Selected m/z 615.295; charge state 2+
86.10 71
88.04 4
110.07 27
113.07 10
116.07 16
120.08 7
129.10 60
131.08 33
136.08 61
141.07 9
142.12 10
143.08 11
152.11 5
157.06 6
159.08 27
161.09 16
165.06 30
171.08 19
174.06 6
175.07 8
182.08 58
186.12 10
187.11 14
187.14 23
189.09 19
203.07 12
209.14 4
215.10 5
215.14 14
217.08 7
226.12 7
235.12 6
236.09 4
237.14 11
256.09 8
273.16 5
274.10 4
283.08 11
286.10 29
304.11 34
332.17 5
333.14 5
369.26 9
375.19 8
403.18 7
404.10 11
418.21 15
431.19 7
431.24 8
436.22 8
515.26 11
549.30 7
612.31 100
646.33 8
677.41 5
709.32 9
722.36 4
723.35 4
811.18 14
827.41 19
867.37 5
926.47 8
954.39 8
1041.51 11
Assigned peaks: 182.08 is y_1 +Y, 418.21 is y_3 +HV, 515.26 is y_4 +P, 612.31 is y_5 +P, 827.41 is y_7 +SQ, 926.47 is y_8 +V, 1041.51 is y_9 +D, 189.09 is b_2 +ST, 304.11 is b_3 +D, 403.18 is b_4 +V, 723.35 is y_6-NH3, 171.08 is b_2-H2O, 286.10 is b_3-H2O, 161.09 is a_2, 375.19 is a_4, 187.11 is int VS, 209.14 is int HV-CO, 215.10 is int DV, 217.08 is int TD, 226.12 is int QP, 235.12 is int PH, 237.14 is int HV, 332.17 is int PPH, 431.24 is int PPHV, 88.04 is Imm-D, 110.07 is Imm-H, 136.08 is Imm-Y
Assignment: STDVSQPPHVY
Posterior probability: 0.99
Runners-up: none found
Elemental formula: C54H80N14O19; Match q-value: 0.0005; Precursor neutral mass: 1228.575 Da

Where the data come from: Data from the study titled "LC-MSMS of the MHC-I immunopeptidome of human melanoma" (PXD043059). Species sampled: Homo sapiens. Experimental condition: extract: MHC class I immunoprecipitated peptides. The peptides were not produced by a protease digestion step. The spectra were recorded on orbitrap.